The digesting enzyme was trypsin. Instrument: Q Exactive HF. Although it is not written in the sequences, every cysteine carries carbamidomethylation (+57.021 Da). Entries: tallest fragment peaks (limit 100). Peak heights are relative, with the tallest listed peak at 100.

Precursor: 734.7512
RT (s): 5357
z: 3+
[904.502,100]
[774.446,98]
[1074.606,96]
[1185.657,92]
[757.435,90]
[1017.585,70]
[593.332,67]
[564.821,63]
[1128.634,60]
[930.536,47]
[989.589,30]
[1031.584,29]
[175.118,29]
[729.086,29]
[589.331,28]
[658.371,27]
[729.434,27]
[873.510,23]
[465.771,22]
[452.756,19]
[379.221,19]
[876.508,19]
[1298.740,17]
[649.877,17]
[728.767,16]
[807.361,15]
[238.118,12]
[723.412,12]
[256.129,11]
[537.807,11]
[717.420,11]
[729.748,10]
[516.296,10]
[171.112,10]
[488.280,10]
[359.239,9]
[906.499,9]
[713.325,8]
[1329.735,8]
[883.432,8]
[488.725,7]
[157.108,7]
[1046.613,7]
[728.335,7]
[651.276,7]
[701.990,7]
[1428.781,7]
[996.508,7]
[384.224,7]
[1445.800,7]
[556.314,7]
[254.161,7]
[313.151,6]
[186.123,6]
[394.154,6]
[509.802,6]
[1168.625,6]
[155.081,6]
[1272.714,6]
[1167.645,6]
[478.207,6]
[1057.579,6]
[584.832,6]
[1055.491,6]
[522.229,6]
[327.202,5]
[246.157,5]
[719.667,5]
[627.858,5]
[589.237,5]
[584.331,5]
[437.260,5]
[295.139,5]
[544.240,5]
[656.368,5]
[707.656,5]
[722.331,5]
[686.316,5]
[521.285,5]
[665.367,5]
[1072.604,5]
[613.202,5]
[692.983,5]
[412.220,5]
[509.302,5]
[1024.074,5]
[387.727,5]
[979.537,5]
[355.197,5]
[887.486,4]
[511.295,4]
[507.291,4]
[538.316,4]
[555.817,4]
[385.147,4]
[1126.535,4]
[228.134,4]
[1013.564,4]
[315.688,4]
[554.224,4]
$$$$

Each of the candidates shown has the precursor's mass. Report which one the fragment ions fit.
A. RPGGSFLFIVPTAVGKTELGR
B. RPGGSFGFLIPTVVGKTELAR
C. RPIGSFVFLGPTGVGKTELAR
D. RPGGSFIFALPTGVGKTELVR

Option C, RPIGSFVFLGPTGVGKTELAR. Matching the b and y ions to the spectrum gives 12 for A, 14 for B, 37 for C and 2 for D.

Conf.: near certain
Assigned peaks: 175.118: y1; 246.157: y2; 359.239: y3; 488.280: y4; 589.331: y5; 717.420: y6; 774.446: y7; 387.727: y7++; 873.510: y8; 437.260: y8++; 930.536: y9; 465.771: y9++; 1031.584: y10; 516.296: y10++; 1128.634: y11; 564.821: y11++; 1185.657: y12; 593.332: y12++; 1298.740: y13; 649.877: y13++; 1445.800: y14; 723.412: y14++; 254.161: b2; 511.295: b5; 658.371: b6; 757.435: b7; 379.221: b7++; 904.502: b8; 452.756: b8++; 1017.585: b9; 509.302: b9++; 1074.606: b10; 537.807: b10++; 1272.714: b12; 1329.735: b13; 665.367: b13++; 1428.781: b14; 157.108: y1-H2O; 1013.564: y10-H2O; 507.291: y10-H2O++; 555.817: y11-H2O++; 556.314: y11-NH3++; 1167.645: y12-H2O; 1168.625: y12-NH3; 584.331: y12-H2O++; 887.486: b8-NH3; 1057.579: b10-NH3; 627.858: b12-H2O++; 656.368: b13-H2O++; 876.508: a8; 989.589: a9; 1046.613: a10; 155.081: int(GP); 171.112: int(IG); 186.123: int(GK); 238.118: int(GPT-H2O); 256.129: int(GPT); 313.151: int(GPTG); 355.197: int(PIGS); 412.220: int(PTGVG); 509.802: b9++ isotope; 584.832: y12-H2O++ isotope